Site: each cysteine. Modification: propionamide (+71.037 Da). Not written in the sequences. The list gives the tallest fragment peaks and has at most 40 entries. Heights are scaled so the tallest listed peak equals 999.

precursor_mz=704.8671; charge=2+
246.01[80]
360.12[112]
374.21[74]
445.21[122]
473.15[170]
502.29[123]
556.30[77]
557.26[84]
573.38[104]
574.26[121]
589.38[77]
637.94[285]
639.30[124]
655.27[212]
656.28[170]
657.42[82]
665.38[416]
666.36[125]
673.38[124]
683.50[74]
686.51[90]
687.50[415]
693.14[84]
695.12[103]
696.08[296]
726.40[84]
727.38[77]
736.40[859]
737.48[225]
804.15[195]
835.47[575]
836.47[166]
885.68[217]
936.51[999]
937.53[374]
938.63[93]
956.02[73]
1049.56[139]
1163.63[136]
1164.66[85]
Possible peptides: {"MNNLTVAYQGGIK": "near certain"}
Mods: none; Precursor mass error: +1.1 ppm; Share of listed intensity explained: 75%; Cleavages seen: 9 of 12; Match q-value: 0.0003; Order not fixed by the main ion series: G10-K13
Peak labels: 246.01 b2 | 360.12 b3 | 374.21 y4 | 445.21 a4 | 473.15 b4 | 502.29 y5 | 556.30 b5-18 | 557.26 b5-17 | 573.38 y11-18^2 | 574.26 b5 | 639.30 y12^2 | 655.27 b6-18 | 665.38 y6 | 666.36 y6 iso1 | 673.38 b6 | 696.08 precursor-18^2 | 726.40 b7-18 | 736.40 y7 | 737.48 y7 iso1 | 835.47 y8 | 836.47 y8 iso1 | 936.51 y9 | 937.53 y9 iso1 | 1049.56 y10 | 1163.63 y11 | 1164.66 y11 iso1

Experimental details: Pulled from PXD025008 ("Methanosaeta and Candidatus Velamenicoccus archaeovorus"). Sample details: run type: fraction series; organism: Methanosaeta and Candidatus Velamenicoccus archaeovorus (enrichment culture); material: cells; medium: methanogenic medium with limonene as carbon source; extract: 10 000 S pellet (10kS cells); fraction: gel slice 10. Proteolysis was carried out with trypsin. Which instrument and fragmentation? LTQ Orbitrap Velos and CID. MS2 resolution: low (0.5 m/z tolerance).